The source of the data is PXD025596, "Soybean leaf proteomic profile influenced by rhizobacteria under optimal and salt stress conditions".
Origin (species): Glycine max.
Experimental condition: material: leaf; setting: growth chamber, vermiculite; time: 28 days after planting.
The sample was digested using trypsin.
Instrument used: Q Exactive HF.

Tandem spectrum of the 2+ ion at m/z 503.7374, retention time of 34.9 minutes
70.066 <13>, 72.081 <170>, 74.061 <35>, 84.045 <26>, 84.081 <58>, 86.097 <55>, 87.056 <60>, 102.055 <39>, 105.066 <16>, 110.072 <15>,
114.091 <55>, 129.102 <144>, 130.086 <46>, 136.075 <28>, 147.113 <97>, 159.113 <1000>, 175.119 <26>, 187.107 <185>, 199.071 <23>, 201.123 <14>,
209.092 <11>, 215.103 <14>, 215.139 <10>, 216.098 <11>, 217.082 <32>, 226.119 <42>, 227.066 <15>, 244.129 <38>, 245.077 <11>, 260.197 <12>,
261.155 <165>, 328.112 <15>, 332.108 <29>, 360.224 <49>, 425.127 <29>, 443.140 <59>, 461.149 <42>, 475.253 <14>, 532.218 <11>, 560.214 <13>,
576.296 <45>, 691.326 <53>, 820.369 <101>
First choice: SVEDTDVNK
Conf.: very strong
Modifications: none | Precursor error: -1.2 ppm | Matched intensity: 85% | Bond coverage: 7 of 8 | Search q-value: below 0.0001 | Precursor neutral mass: 1005.460 Da | Residues whose order the peaks leave open: S1-V2
Annotation: a2 (159.113), b2 (187.107), imm(V) (72.081), y2 (261.155), y1-H2O (129.102), y7 (820.369), y1 (147.113), imm(N) (87.056), imm(K-NH3) (84.081), y6 (691.326), y3 (360.224), y1-NH3 (130.086), y5 (576.296), int(EDTD) (461.149), imm(E) (102.055), y2-NH3 (244.129), imm(T) (74.061), int(DT) (217.082), int(DTD) (332.108), imm(E-H2O) (84.045), int(DT-H2O) (199.071), int(ED-H2O) (227.066), int(DV) (215.103), y4 (475.253), int(ED) (245.077), b5 (532.218)